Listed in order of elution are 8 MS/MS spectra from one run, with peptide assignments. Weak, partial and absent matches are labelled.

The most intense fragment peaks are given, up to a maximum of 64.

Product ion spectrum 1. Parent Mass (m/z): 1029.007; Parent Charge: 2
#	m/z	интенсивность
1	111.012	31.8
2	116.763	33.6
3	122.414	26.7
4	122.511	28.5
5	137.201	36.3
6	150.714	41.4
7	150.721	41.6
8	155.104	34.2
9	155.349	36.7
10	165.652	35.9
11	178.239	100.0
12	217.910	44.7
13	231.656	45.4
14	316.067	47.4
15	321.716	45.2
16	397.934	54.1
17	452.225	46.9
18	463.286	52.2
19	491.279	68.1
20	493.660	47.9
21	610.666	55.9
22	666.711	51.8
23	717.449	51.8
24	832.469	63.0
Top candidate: [TMT6plex]-NFILDQC[Carbamidomethyl]NVYNSGQR
Estimated confidence: 60%
Other contenders: none of these, 40%
Measured neutral mass: 2055.999 Da
Assignments: a2 = 463.286, b2 = 491.279, b4 = 717.449, b5 = 832.469

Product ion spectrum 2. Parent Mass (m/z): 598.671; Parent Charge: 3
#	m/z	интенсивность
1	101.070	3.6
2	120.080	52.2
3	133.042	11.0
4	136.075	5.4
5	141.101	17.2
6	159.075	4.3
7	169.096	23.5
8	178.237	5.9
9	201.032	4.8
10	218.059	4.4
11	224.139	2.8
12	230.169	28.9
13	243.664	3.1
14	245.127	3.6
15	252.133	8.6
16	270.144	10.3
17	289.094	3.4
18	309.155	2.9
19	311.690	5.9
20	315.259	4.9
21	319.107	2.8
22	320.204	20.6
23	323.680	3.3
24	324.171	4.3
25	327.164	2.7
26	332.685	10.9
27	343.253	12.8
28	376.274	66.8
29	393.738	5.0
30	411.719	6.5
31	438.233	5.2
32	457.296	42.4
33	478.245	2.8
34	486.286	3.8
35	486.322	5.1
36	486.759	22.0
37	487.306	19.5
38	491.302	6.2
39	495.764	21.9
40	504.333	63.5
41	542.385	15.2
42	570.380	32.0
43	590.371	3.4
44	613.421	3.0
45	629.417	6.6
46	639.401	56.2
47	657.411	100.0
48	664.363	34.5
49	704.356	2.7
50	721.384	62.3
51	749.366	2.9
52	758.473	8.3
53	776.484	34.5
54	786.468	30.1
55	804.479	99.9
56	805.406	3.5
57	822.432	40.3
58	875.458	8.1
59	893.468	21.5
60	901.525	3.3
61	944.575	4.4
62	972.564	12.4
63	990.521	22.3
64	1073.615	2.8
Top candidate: [TMT6plex]-LNISFPATGC[Carbamidomethyl]QK[TMT6plex]
Estimated confidence: 99%
Share of listed intensity explained: 92%
Source protein: Small ribosomal subunit protein eS6 (RPS6, A0ABI7YLR6)
Protein's organism: Felis catus
Measured neutral mass: 1792.991 Da
Assignments: Imm-Q = 101.070, Imm-F = 120.080, Imm-C(cam) = 133.042, PA-CO internal = 141.101, TG internal = 159.075, PA internal = 169.096, GC[Carbamidomethyl] internal = 218.059, cleaved tag = 230.169, FP internal = 245.127, PAT-H2O internal = 252.133, PAT internal = 270.144, C[Carbamidomethyl]Q internal = 289.094, a1 = 315.259, TGC[Carbamidomethyl] internal = 319.107, y3-NH3++ = 324.171, PATG internal = 327.164, y3++ = 332.685, b1 = 343.253, y1 = 376.274, y5++ = 411.719, y6-H2O++ = 438.233, b2 = 457.296, y2-H2O = 486.322, y7-H2O++ = 486.759, y2-NH3 = 487.306, y7++ = 495.764, y2 = 504.333, a3 = 542.385, b3 = 570.380, a4 = 629.417, b4-H2O = 639.401, b4 = 657.411, y3 = 664.363, y4-NH3 = 704.356, y4 = 721.384, a5 = 776.484, b5-H2O = 786.468, b5 = 804.479, y5-NH3 = 805.406, y5 = 822.432, y6-H2O = 875.458, y6 = 893.468, b6 = 901.525, a7 = 944.575, b7 = 972.564, y7 = 990.521, b8 = 1073.615

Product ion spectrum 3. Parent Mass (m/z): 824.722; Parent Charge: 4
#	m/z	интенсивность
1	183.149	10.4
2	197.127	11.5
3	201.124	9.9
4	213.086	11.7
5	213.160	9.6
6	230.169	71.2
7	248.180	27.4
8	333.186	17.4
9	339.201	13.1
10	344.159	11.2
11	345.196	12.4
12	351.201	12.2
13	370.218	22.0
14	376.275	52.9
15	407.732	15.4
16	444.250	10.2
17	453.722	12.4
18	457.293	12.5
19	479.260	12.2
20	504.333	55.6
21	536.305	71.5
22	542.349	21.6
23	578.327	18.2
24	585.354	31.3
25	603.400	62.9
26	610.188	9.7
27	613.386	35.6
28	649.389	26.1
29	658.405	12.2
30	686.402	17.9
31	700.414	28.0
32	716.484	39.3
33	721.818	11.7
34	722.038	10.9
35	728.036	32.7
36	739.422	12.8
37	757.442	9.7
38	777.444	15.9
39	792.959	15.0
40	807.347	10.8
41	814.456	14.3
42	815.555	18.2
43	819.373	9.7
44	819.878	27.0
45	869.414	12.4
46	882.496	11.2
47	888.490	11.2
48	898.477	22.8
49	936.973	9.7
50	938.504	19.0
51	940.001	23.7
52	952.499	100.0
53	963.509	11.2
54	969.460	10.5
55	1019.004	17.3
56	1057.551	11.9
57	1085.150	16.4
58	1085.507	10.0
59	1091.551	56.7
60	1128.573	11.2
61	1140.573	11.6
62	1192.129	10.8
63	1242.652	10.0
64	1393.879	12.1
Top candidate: [TMT6plex]-AVAAASGGAGDAMETGK[TMT6plex]PGPVQVVLVQK[TMT6plex]
Estimated confidence: 90%
Share of listed intensity explained: 43%
Source protein: GB1/RHD3-type G domain-containing protein (ATL3, A0ABI8AGG4)
Protein's organism: Felis catus
Measured neutral mass: 3294.859 Da
Assignments: cleaved tag = 230.169, PGPV internal = 351.201, y1 = 376.275, PGPVQ internal = 479.260, y2 = 504.333, b4 = 542.349, PGPVQV internal = 578.327, y3 = 603.400, b5 = 613.386, b6 = 700.414, y4 = 716.484, b7-H2O = 739.422, b7 = 757.442, b8 = 814.456, y5 = 815.555, b17++ = 952.499, b11 = 1057.551, b12 = 1128.573

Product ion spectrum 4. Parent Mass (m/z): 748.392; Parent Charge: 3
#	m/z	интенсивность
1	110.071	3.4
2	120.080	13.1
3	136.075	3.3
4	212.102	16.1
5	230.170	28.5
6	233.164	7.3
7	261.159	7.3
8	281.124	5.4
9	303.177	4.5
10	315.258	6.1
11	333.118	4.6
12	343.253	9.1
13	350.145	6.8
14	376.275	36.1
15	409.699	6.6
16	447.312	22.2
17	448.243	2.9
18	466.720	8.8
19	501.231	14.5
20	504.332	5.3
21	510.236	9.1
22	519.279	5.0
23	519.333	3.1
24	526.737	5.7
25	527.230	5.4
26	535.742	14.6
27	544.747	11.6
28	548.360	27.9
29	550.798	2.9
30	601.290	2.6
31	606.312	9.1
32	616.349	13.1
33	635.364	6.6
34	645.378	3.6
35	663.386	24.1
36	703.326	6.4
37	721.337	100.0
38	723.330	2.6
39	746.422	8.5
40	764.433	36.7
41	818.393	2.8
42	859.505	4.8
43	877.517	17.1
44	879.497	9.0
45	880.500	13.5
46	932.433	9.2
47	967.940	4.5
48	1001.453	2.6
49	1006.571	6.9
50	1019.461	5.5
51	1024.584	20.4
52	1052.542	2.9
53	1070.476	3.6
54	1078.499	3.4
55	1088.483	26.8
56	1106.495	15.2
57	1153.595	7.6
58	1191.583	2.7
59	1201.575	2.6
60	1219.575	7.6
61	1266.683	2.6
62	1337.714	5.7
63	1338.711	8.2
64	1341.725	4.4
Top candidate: [TMT6plex]-MSASDPNSSIFLTDTAK[TMT6plex]
Estimated confidence: 99%
Share of listed intensity explained: 69%
Source protein: Tryptophan--tRNA ligase, cytoplasmic (WARS1, A0ABI7XNA1)
Protein's organism: Felis catus
Measured neutral mass: 2242.154 Da
Assignments: Imm-F = 120.080, PN internal = 212.102, cleaved tag = 230.170, IF-CO internal = 233.164, IF internal = 261.159, y1 = 376.275, y2 = 447.312, b2 = 448.243, b3 = 519.279, y3 = 548.360, b4 = 606.312, y4-H2O = 645.378, y4 = 663.386, b5-H2O = 703.326, b5 = 721.337, y5-H2O = 746.422, y5 = 764.433, b6 = 818.393, y6-H2O = 859.505, y6 = 877.517, b7 = 932.433, b8-H2O = 1001.453, y7-H2O = 1006.571, b8 = 1019.461, y7 = 1024.584, a9 = 1078.499, b9-H2O = 1088.483, b9 = 1106.495, a10 = 1191.583, b10-H2O = 1201.575, b10 = 1219.575

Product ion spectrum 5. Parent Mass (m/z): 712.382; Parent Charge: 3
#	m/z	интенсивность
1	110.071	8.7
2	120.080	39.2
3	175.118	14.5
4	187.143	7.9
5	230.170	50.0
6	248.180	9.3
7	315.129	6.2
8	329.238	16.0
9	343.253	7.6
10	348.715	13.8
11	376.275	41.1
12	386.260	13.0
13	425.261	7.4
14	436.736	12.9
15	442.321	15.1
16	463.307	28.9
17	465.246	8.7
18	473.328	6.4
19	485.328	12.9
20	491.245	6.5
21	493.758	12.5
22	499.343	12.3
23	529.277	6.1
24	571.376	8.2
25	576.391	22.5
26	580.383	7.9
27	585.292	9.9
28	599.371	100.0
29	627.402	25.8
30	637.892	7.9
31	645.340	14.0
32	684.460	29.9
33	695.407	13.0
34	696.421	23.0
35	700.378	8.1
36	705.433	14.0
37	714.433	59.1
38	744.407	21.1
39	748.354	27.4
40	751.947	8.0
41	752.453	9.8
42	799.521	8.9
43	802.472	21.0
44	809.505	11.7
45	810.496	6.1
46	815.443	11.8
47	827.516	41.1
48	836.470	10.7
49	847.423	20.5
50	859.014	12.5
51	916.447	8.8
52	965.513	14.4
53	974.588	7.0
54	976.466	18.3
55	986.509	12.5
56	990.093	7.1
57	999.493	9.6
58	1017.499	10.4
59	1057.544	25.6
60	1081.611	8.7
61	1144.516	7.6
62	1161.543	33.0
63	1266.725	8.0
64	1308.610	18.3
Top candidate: [TMT6plex]-NDSVVAGGGAIEMELSK[TMT6plex]
Estimated confidence: 90%
Share of listed intensity explained: 24%
Source protein: T-complex protein 1 subunit eta (CCT7, A0ABI7X8I1)
Protein's organism: Felis catus
Measured neutral mass: 2134.124 Da
Assignments: cleaved tag = 230.170, y1 = 376.275, y2 = 463.307, y3 = 576.391, b4 = 645.340, y4 = 705.433, b5 = 744.407, b6 = 815.443, y5 = 836.470, y6 = 965.513, b9 = 986.509, b10 = 1057.544

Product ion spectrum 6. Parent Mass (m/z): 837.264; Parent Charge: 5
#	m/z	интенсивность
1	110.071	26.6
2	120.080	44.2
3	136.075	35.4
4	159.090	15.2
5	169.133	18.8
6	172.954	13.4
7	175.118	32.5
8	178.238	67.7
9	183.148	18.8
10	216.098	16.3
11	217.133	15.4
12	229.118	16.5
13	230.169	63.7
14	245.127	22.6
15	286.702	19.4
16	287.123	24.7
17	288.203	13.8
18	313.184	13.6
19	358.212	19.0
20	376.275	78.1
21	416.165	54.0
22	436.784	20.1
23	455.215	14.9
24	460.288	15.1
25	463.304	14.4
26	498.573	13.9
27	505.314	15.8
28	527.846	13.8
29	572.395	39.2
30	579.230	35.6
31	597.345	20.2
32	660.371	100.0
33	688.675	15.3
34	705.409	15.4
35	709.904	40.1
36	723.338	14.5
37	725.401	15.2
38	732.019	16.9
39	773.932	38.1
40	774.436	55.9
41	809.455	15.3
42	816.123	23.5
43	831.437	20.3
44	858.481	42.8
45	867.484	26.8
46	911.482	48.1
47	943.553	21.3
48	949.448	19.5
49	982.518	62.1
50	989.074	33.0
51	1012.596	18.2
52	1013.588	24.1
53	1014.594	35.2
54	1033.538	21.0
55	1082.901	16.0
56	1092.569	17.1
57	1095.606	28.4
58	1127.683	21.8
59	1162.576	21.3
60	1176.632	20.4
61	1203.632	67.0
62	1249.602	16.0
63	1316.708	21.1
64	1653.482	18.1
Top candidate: [TMT6plex]-GLK[TMT6plex]DNFADVQVSVVDC[Carbamidomethyl]PDLTK[TMT6plex]EPFTFPVK[TMT6plex]
Estimated confidence: 90%
Share of listed intensity explained: 31%
Source protein: Chromosome 11 open reading frame 54 (CD1H11orf54, A0ABI7XIT2)
Protein's organism: Felis catus
Measured neutral mass: 4181.284 Da
Assignments: Imm-F = 120.080, cleaved tag = 230.169, y3++ = 286.702, y1 = 376.275, b4++ = 436.784, y3 = 572.395, y8++ = 597.345, b8++ = 660.371, b9++ = 709.904, b10++ = 773.932, b10++ 13C = 774.436, y13++ = 989.074

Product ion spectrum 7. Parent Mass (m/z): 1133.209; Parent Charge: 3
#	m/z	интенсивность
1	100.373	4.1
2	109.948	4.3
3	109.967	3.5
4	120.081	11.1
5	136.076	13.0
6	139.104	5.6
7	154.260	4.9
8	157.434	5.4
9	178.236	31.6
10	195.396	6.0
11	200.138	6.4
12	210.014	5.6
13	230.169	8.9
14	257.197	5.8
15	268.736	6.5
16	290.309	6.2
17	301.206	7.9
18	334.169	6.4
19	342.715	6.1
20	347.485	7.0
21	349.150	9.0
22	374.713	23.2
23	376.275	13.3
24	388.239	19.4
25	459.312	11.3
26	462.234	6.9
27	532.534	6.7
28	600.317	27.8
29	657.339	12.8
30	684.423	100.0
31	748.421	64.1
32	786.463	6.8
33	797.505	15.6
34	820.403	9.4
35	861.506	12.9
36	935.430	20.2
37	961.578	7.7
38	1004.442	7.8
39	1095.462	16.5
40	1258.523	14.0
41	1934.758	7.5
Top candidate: [TMT6plex]-ASPDGYDC[Carbamidomethyl]YFDNVGGEFSNIVIPQM[Oxidation]K[TMT6plex]
Estimated confidence: 90%
Share of listed intensity explained: 74%
Source protein: Prostaglandin reductase 1 (PTGR1, A0ABI7WG65)
Protein's organism: Felis catus
Measured neutral mass: 3396.605 Da
Assignments: Imm-F = 120.081, Imm-Y = 136.076, cleaved tag = 230.169, b1 = 301.206, y4-CH4SO++ = 342.715, FSN internal = 349.150, y4++ = 374.713, y1 = 376.275, b2 = 388.239, y2-CH4SO = 459.312, FSNI internal = 462.234, b4 = 600.317, b5 = 657.339, y4-CH4SO = 684.423, y4 = 748.421, y5-CH4SO = 797.505, b6 = 820.403, y5 = 861.506, b7 = 935.430, b8 = 1095.462, b9 = 1258.523

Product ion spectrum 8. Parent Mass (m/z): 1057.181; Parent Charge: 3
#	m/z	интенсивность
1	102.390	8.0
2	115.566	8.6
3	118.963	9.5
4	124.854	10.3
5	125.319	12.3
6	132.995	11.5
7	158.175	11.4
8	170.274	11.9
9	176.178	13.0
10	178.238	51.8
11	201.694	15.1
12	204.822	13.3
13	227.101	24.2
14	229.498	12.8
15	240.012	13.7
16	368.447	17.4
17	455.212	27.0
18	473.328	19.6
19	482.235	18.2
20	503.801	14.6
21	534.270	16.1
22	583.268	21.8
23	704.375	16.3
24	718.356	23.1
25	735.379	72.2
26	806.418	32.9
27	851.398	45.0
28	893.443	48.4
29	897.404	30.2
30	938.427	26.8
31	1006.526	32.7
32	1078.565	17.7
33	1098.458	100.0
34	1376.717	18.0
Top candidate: [TMT6plex]-DDYEVSC[Carbamidomethyl]PELDQLVEAALSAPGVYGSR
Estimated confidence: 90%
Share of listed intensity explained: 59%
Source protein: Galactokinase 1 (GALK1, A0ABI8ADJ5)
Protein's organism: Felis catus
Measured neutral mass: 3168.521 Da
Assignments: PE internal = 227.101, PELD internal = 455.212, y4 = 482.235, PELDQ internal = 583.268, y7-NH3 = 718.356, y7 = 735.379, y8 = 806.418, b5 = 851.398, y9 = 893.443, b6 = 938.427, y10 = 1006.526, b7 = 1098.458, y14 = 1376.717

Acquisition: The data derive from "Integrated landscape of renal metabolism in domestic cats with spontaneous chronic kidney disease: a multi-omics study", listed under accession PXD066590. Source species: Felis catus. The proteins underwent trypsin digestion. Instrument of acquisition: Orbitrap Fusion Lumos.